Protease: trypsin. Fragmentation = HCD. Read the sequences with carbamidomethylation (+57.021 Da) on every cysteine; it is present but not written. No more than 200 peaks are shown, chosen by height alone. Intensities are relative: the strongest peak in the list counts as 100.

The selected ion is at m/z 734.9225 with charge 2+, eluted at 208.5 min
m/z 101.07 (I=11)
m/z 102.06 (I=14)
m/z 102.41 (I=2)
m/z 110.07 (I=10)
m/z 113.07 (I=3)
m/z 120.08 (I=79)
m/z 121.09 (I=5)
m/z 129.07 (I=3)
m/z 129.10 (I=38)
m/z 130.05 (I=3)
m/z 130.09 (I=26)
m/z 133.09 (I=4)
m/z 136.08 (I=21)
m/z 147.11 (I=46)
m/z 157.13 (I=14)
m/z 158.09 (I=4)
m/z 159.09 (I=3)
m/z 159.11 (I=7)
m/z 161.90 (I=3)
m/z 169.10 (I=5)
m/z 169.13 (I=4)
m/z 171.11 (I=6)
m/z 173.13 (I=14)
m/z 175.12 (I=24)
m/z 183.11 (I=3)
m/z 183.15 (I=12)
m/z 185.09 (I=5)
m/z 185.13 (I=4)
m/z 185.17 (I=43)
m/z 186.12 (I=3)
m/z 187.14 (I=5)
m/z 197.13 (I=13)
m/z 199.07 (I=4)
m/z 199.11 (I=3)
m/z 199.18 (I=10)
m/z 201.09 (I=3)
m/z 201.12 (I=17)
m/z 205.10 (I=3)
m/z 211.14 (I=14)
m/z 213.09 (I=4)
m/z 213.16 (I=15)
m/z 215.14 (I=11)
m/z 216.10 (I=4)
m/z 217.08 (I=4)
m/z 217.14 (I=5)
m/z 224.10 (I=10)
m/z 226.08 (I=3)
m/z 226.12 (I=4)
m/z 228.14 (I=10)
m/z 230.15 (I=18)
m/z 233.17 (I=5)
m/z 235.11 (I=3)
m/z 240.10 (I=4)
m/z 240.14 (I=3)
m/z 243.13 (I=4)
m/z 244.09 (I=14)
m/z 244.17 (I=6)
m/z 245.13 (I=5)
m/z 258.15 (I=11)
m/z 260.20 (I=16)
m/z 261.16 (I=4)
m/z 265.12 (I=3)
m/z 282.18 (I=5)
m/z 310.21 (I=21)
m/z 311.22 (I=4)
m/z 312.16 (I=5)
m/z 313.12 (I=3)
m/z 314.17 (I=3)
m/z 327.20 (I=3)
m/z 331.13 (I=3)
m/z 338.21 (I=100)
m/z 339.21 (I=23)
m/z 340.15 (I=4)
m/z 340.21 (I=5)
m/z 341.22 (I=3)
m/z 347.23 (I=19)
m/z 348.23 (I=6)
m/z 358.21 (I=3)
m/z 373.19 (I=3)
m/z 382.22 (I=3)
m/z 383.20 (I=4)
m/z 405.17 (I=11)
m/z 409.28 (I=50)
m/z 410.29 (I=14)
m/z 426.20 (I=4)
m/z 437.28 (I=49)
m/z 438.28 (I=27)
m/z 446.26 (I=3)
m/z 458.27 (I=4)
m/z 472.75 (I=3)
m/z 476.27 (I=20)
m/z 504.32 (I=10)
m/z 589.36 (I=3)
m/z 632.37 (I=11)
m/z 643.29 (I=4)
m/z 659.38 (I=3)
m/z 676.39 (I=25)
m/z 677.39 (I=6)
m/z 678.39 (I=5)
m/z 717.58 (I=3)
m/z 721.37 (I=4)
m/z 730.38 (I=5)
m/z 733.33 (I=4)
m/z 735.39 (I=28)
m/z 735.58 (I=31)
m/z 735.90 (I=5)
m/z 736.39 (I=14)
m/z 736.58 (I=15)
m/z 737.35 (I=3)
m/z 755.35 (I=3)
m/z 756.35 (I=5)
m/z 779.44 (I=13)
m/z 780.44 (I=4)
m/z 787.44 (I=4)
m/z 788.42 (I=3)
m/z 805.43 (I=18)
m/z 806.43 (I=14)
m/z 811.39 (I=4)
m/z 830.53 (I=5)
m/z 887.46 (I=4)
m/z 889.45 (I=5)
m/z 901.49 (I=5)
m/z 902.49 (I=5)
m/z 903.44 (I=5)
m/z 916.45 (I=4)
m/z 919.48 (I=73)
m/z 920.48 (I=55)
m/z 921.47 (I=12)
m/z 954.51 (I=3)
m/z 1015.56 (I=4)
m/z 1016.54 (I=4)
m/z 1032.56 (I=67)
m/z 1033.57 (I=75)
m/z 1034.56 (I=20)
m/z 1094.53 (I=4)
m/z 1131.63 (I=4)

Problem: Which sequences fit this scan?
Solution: (pyro)-QLLVINESIESIK (very high)

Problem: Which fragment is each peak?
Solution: b3 = 338.21, y9 isotope = 1033.57, y8 = 919.48, y9 = 1032.56, y8 isotope = 920.48, a4 = 409.28, b4 = 437.28, y1 = 147.11, y1-H2O = 129.10, b4 isotope = 438.28, y1-NH3 = 130.09, y6 = 676.39, b3 isotope = 339.21, a3 = 310.21, y9 2nd isotope = 1034.56, y4 = 476.27, y3 = 347.23, y7 = 805.43, y2 = 260.20, a4 isotope = 410.29, immonium E = 102.06, y7 isotope = 806.43, a2 = 197.13, immonium Q = 101.07, y6 isotope = 677.39, y3 isotope = 348.23, b3 2nd isotope = 340.21, y6 2nd isotope = 678.39, y10 = 1131.63, y4-H2O = 458.27, a3 isotope = 311.22, y5 = 589.36, int VIN = 327.20